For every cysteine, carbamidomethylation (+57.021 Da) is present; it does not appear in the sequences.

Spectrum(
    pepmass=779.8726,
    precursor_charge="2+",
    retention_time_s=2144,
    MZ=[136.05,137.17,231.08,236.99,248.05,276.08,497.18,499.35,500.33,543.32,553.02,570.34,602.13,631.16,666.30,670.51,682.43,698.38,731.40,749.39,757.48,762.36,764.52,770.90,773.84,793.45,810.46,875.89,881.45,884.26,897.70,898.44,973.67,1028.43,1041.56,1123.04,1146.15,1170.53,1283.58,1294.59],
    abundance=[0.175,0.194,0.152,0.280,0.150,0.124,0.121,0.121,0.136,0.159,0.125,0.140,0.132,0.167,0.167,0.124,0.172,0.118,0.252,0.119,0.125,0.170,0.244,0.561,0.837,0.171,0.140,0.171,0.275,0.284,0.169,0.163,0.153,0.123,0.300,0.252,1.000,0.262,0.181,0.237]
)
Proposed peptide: QFLECAQNQGDIK(+8) [99%]
Explained intensity: 34% | Bond coverage: 6 of 12 | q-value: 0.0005 | Measured neutral mass: 1557.731 Da | Order not shown by the fragments: Q1-F2, N8-K13
Peak annotations:
137.17: y1-H2O
248.05: a2
276.08: b2
500.33: b4-H2O
682.43: y6
731.40: b6-H2O
749.39: b6
770.90: parent-H2O^2+
793.45: y7-NH3
810.46: y7
881.45: y8
1041.56: y9
1170.53: y10
1283.58: y11

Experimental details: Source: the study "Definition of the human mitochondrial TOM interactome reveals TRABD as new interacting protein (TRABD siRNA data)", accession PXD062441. Taxon: Homo sapiens. Digestion of the proteins employed trypsin. Instrument and fragmentation method: Orbitrap Ascend, HCD. Fragment m/z values are accurate only to about 0.5.